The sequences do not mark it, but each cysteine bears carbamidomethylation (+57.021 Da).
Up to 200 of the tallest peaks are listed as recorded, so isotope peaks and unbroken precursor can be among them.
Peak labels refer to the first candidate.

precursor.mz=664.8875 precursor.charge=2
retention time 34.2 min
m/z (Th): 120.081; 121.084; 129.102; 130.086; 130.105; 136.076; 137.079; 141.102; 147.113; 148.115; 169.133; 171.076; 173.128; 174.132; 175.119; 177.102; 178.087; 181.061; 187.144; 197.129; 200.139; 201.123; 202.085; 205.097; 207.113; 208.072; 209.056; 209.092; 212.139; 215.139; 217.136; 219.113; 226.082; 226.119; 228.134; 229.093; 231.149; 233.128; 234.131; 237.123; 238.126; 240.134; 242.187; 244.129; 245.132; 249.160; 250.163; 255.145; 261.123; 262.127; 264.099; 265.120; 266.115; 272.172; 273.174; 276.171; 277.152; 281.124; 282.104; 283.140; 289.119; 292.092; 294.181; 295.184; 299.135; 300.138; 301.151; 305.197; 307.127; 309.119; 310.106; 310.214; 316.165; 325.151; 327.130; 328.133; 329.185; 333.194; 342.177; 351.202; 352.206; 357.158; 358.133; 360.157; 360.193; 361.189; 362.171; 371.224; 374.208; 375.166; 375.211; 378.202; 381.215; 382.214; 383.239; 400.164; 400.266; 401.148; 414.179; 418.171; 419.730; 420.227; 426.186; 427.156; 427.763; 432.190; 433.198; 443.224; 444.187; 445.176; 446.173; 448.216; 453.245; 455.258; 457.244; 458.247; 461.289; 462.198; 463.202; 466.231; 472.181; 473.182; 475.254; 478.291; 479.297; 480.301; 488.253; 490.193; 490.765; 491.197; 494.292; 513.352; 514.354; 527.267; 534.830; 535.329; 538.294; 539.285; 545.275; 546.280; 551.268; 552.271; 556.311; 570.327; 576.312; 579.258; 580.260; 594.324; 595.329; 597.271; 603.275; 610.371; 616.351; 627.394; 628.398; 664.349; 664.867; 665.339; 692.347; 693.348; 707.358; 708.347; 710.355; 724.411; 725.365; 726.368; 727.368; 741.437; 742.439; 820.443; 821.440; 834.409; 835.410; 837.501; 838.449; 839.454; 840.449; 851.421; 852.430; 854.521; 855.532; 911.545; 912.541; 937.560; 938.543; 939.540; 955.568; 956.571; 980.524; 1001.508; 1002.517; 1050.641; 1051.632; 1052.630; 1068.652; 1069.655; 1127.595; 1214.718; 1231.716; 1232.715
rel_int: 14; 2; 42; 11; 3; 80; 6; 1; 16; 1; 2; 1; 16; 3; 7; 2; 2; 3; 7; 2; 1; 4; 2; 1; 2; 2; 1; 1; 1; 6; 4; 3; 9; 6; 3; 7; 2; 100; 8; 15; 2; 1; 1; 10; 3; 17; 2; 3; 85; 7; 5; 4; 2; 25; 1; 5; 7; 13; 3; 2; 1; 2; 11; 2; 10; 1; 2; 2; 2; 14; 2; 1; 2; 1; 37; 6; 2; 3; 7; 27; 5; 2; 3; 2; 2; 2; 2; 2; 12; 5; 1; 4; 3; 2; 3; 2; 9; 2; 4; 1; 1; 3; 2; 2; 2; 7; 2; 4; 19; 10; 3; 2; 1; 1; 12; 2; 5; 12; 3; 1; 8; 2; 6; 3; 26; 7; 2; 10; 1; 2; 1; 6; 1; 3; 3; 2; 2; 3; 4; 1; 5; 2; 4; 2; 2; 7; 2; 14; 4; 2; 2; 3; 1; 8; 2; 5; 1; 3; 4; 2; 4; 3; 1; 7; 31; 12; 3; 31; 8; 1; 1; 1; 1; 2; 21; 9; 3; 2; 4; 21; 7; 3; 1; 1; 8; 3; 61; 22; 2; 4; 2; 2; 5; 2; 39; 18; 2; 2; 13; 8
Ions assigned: a2 at 233.128 | b2 at 261.123 | imm. Y at 136.076 | y8 at 955.568 | y9 at 1068.652 | y6 at 741.437 | y2 at 272.172 | y8 iso1 at 956.571 | y7 at 854.521 | y9 iso1 at 1069.655 | int YI-CO at 249.160 | y10 at 1231.716 | b3 at 374.208 | b4-H2O at 457.244 | y3 at 400.266 | y10 iso1 at 1232.715 | y5 at 627.394 | a2 iso1 at 234.131 | y6 iso1 at 742.439 | y8-NH3 at 938.543 | y1 at 175.119 | b2 iso1 at 262.127 | y7 iso1 at 855.532 | int INN at 342.177 | y6-NH3 at 724.411 | int IT-CO at 187.144 | int YI at 277.152 | int NN at 229.093 | y4 at 513.352 | int IT at 215.139 | b4 at 475.254 | imm. Y iso1 at 137.079 | y9-NH3 at 1051.632 | int YIT at 378.202 | int TINN at 443.224 | y3-NH3 at 383.239 | y2-NH3 at 255.145 | int IN at 228.134 | y5-NH3 at 610.371 | y9++ at 534.830 | y8++ at 478.291 | y8-NH3 iso1 at 939.540 | int YIT-H2O at 360.193 | y7-NH3 at 837.501 | int YI-CO iso1 at 250.163 | int IT-H2O at 197.129 | y9-NH3 iso1 at 1052.630 | y9++ iso1 at 535.329 | y5 iso1 at 628.398 | y7++ at 427.763 | b4-H2O iso1 at 458.247 | y9-H2O at 1050.641 | b5-H2O at 570.327 | y6++ at 371.224 | y2 iso1 at 273.174 | y8-H2O at 937.560 | int INNL at 455.258 | int LK at 242.187 | b3 iso1 at 375.211 | int IN-CO at 200.139 | y4 iso1 at 514.354
Assignment: PYITINNLKPR
P(correct): 99%
Molecular formula: C61H101N17O16
Monoisotopic mass: 1327.7612 Da
Precursor error: -0.6 ppm
Backbone bonds with an ion: 10 of 10
Precursor neutral mass: 1327.760 Da
Stretches of unproven order: none

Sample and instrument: Fragmentation type: HCD. Source: synthetic peptides.